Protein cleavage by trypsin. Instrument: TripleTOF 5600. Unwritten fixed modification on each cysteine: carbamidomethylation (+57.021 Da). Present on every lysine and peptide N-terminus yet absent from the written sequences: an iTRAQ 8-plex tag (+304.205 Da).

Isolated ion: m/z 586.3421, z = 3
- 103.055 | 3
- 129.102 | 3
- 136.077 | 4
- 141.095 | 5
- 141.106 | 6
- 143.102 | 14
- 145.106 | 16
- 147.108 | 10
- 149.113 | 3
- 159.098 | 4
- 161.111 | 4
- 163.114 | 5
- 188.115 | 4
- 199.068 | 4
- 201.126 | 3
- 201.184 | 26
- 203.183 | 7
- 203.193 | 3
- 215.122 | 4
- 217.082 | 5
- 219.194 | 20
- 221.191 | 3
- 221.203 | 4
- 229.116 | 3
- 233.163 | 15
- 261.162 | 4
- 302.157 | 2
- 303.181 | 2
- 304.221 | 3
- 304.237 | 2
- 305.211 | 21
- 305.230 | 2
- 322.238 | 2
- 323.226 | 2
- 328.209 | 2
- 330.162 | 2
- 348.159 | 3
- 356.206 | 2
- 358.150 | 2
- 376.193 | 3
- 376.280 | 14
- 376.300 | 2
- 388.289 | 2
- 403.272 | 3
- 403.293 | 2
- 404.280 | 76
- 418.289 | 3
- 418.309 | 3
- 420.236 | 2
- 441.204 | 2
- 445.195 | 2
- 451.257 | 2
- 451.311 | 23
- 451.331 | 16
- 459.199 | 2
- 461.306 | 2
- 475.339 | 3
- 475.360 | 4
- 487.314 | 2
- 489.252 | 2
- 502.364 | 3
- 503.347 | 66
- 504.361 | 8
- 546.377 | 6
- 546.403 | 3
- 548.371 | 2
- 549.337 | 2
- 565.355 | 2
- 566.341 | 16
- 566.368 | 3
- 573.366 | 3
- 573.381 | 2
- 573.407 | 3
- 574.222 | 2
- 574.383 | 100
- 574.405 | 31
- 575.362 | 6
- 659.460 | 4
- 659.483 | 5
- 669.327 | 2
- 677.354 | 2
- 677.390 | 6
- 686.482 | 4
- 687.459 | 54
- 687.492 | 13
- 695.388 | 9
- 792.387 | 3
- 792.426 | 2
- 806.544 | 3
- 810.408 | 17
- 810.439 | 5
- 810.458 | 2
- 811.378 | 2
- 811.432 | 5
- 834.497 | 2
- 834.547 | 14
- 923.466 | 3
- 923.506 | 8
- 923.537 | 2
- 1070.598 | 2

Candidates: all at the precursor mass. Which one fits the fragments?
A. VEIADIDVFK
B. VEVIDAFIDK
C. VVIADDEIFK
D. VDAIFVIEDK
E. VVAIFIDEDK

Candidate E: VVAIFIDEDK. The matched b and y ions number 3 for A, 4 for B, 5 for C, 5 for D and 11 for E.

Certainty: firm, 99%
Fragment assignments:
ion	m/z
b3	574.383
b1	404.280
b2	503.347
b4	687.459
y1	451.311
cleaved tag	305.211
y4	810.408
y2	566.341
b5	834.547
a1	376.280
y3	695.388
y5	923.506
y9++	677.390
a2	475.360
int ID	229.116
y4-H2O	792.387
a5	806.544